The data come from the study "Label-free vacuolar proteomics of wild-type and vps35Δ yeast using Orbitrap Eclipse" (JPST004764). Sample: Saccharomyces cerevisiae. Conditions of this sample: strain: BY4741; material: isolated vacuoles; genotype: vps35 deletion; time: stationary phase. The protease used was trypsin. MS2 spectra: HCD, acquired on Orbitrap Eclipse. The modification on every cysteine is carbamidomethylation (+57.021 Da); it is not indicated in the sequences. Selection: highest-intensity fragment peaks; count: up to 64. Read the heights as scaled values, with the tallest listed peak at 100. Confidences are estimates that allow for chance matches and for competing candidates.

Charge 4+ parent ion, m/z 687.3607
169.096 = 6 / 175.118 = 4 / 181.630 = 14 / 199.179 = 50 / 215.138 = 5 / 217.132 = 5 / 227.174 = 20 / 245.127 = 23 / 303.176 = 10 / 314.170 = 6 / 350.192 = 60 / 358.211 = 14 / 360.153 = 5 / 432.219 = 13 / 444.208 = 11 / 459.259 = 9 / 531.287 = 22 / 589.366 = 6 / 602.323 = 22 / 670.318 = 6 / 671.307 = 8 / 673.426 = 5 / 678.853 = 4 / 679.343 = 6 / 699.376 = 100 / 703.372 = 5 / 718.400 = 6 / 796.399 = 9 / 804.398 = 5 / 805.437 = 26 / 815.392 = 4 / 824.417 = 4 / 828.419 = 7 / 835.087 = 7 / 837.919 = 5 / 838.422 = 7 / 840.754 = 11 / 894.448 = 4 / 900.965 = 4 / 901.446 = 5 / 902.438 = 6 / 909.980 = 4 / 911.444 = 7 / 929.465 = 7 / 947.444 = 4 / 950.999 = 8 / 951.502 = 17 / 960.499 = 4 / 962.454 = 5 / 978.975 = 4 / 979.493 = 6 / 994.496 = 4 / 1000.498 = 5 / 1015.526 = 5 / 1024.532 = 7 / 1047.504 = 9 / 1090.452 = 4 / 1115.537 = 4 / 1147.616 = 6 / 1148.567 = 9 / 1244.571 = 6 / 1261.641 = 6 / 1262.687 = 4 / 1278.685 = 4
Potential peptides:
1. LIVDVLHDLENKLEDATEPAVEQR (0.99)
Calculated mass: 2745.4185 Da
Precursor mass error: -1.7 ppm
Intensity explained: 59%
Backbone bonds with an ion: 14 of 23
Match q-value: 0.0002
Source protein: Vacuole transporter chaperone complex subunit 5 (VTC5, P38966)
Residues whose order the peaks leave open: V3-L6, D8-L13
Fragment annotation: y6+ 699.38 | y6++ 350.19 | a2+ 199.18 | y4+ 531.29 | y5+ 602.32 | b2+ 227.17 | b17-H2O++ iso1 951.50 | y3+ 432.22 | y22+++ 840.75 | y2+ 303.18 | y18++ 1047.50 | b17-H2O++ 951.00 | y8+ 929.47 | b18++ 1024.53 | y7+ 828.42 | int PA 169.10 | y11+ 1244.57 | int VDV 314.17 | b18-H2O++ 1015.53 | y9+ 1000.50 | y1+ 175.12 | b16-NH3++ 900.97 | y17++ 978.98 | y10+ 1115.54